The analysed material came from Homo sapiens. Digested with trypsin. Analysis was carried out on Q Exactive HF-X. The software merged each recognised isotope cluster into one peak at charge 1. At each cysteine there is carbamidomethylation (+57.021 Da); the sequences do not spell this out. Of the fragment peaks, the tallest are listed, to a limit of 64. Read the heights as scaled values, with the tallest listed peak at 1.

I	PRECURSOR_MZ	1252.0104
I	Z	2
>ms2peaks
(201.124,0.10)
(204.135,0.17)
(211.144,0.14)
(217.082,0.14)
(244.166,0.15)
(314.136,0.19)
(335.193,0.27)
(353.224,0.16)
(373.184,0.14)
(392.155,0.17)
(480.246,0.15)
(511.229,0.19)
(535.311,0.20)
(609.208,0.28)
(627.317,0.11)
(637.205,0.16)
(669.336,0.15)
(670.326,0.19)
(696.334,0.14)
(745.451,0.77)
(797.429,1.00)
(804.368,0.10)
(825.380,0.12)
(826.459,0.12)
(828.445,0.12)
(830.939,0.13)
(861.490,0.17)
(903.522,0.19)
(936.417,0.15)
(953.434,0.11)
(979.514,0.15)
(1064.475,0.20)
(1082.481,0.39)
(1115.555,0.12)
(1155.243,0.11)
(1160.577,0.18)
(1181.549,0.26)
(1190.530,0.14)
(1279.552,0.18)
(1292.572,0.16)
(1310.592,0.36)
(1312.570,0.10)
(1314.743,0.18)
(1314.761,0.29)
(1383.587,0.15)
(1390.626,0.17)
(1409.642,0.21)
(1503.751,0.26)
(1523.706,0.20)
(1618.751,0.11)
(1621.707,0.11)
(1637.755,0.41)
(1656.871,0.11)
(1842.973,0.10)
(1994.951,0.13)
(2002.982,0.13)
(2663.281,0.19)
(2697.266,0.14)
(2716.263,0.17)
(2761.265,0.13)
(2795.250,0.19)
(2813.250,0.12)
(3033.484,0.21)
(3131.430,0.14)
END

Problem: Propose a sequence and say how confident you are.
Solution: ENS(ph)PFLNNVEVEQES(ph)FFEGK [firm]

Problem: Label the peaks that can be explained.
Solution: 204.14 = y2, 480.25 = y4, 627.32 = y5, 637.21 = b5-H2O, 670.33 = b6-H3PO4, 696.33 = y6-H3PO4, 825.38 = y7-H3PO4, 953.43 = y8-H3PO4, 1082.48 = y9-H3PO4, 1181.55 = y10-H3PO4, 1310.59 = y11-H3PO4, 1409.64 = y12-H3PO4, 1523.71 = y13-H3PO4, 1621.71 = y13, 1637.76 = y14-H3PO4, 1994.95 = y17-H3PO4